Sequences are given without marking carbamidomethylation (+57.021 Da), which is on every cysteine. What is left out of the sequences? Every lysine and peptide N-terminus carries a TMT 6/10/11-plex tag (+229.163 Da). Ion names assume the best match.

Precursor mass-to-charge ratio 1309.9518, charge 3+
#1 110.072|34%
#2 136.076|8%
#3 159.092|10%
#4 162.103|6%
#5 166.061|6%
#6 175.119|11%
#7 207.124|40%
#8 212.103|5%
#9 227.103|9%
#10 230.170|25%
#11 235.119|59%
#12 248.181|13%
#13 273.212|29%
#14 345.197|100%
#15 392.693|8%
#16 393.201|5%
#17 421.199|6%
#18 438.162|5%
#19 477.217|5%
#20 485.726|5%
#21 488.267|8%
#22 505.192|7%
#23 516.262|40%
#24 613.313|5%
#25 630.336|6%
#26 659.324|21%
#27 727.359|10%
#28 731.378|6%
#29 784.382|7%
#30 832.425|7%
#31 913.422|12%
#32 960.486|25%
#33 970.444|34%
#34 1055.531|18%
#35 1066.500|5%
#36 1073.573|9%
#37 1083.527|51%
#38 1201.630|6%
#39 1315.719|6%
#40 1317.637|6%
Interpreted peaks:
175.119: y1 +R
630.336: y5
731.378: y6 +T
832.425: y7 +T
960.486: y9 +GA
1073.573: y10 +I
1201.630: y11 +Q
345.197: b1 +N(deam)
516.262: b3 +GN
613.313: b4 +P
727.359: b5 +N
784.382: b6 +G
913.422: b7 +E
970.444: b8 +G
1083.527: b9 +L
1317.637: b11 +PH
659.324: b11^2+
1066.500: b9-17
488.267: a3
1055.531: a9
207.124: internal-PH-28
212.103: internal-NP
227.103: internal-PE
235.119: internal-PH
421.199: internal-PHW
505.192: internal-PEYD
110.072: immonium H
136.076: immonium Y
159.092: immonium W
230.170: tag ion
Match: N(deam)GNPNGEGLPHWPEYDEQEGYLQIGATTQQAQR
ID confidence: confident, 98%
Modifications: deamidation on N1
Elemental formula: C167[13C]4H252N47[15N]O59
Precursor error: +0.9 ppm
Share of listed intensity explained: 87%
Bonds covered: 16 of 32
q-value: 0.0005
Observed mass: 3926.834 Da
Stretches of unproven order: G2-N3, P10-H11, W12-L22, G25-A26, Q29-Q32

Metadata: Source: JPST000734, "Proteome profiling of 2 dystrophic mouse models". The origin of the sample is Mus musculus. Cleavage enzyme: trypsin. Peptides were fragmented with HCD and the spectra were recorded on Q Exactive.